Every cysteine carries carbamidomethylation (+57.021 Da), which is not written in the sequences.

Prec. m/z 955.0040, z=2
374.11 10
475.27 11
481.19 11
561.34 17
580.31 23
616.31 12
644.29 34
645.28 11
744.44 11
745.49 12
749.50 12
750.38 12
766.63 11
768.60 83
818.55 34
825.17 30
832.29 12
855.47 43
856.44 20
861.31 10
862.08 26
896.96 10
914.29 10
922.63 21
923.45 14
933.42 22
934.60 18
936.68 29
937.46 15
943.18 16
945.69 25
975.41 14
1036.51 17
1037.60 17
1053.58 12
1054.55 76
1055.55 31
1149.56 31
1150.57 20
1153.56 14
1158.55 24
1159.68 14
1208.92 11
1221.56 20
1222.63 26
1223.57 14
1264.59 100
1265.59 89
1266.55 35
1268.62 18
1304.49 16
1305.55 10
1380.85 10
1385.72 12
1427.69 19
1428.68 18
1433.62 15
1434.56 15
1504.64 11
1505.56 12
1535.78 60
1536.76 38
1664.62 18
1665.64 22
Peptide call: M(+15.99)ILPGLDVPTPSPEEVAK, 90%
Precursor mass error: +1.1 ppm
Explained intensity: 29%
Backbone bonds with an ion: 6 of 17
Taxon: Ceratopteris richardii
Measured neutral mass: 1907.993 Da
Order taken from the database: M1-I2, P4-L6, P9-T10, P11-K18
Peaks accounted for:
374.11 10 b3
475.27 11 unassigned
481.19 11 unassigned
561.34 17 unassigned
580.31 23 unassigned
616.31 12 unassigned
644.29 34 unassigned
645.28 11 unassigned
744.44 11 unassigned
745.49 12 unassigned
749.50 12 unassigned
750.38 12 unassigned
766.63 11 unassigned
768.60 83 y15(2+)
818.55 34 unassigned
825.17 30 y16(2+)
832.29 12 unassigned
855.47 43 b8
856.44 20 y8
861.31 10 unassigned
862.08 26 unassigned
896.96 10 unassigned
914.29 10 unassigned
922.63 21 unassigned
923.45 14 unassigned
933.42 22 unassigned
934.60 18 unassigned
936.68 29 unassigned
937.46 15 unassigned
943.18 16 unassigned
945.69 25 unassigned
975.41 14 unassigned
1036.51 17 unassigned
1037.60 17 unassigned
1053.58 12 b10
1054.55 76 y10
1055.55 31 y10 M+1
1149.56 31 unassigned
1150.57 20 unassigned
1153.56 14 y11
1158.55 24 unassigned
1159.68 14 unassigned
1208.92 11 unassigned
1221.56 20 unassigned
1222.63 26 unassigned
1223.57 14 unassigned
1264.59 100 unassigned
1265.59 89 unassigned
1266.55 35 unassigned
1268.62 18 y12
1304.49 16 unassigned
1305.55 10 unassigned
1380.85 10 unassigned
1385.72 12 unassigned
1427.69 19 unassigned
1428.68 18 unassigned
1433.62 15 unassigned
1434.56 15 unassigned
1504.64 11 unassigned
1505.56 12 unassigned
1535.78 60 y15
1536.76 38 y15 M+1
1664.62 18 unassigned
1665.64 22 unassigned

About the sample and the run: Species of origin: Ceratopteris richardii. Sample details: run type: fraction series; material: frond extract; extract: native extract, size exclusion chromatography. Digestion: trypsin. Acquired on Orbitrap Fusion. Low-resolution MS/MS; allow 0.5 m/z on fragment masses.